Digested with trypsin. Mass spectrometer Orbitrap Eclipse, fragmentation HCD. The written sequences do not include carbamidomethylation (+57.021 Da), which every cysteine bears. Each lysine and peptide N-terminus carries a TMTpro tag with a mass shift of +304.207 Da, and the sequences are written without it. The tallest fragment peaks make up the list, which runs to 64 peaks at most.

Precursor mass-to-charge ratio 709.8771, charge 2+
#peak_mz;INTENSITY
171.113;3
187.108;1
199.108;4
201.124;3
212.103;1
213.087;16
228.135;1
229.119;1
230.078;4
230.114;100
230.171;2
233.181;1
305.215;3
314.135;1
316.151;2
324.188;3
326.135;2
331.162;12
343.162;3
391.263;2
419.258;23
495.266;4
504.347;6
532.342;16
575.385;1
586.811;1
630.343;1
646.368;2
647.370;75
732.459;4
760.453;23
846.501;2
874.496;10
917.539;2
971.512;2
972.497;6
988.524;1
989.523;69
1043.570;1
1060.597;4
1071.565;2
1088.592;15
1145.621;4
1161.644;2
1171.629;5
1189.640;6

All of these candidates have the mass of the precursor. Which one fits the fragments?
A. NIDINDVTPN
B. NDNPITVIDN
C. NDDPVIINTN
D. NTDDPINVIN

Candidate A, NIDINDVTPN. The matched b and y ions number 10 for A, 1 for B, 1 for C and 1 for D.

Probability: 99%
Identified fragments: 230.114 = y2; 331.162 = y3; 419.258 = b1; 532.342 = b2; 647.370 = b3; 760.453 = b4; 874.496 = b5; 989.523 = b6; 1088.592 = b7; 1189.640 = b8; 212.103 = y2-H2O; 213.087 = y2-NH3; 314.135 = y3-NH3; 630.343 = b3-NH3; 971.512 = b6-H2O; 972.497 = b6-NH3; 1071.565 = b7-NH3; 1171.629 = b8-H2O; 391.263 = a1; 504.347 = a2; 732.459 = a4; 846.501 = a5; 1060.597 = a7; 1161.644 = a8; 171.113 = internal TP-CO; 199.108 = internal TP; 201.124 = internal VT; 228.135 = internal IN; 229.119 = internal ID; 230.078 = internal ND; 316.151 = internal DVT; 343.162 = internal DIN; 305.215 = whole tag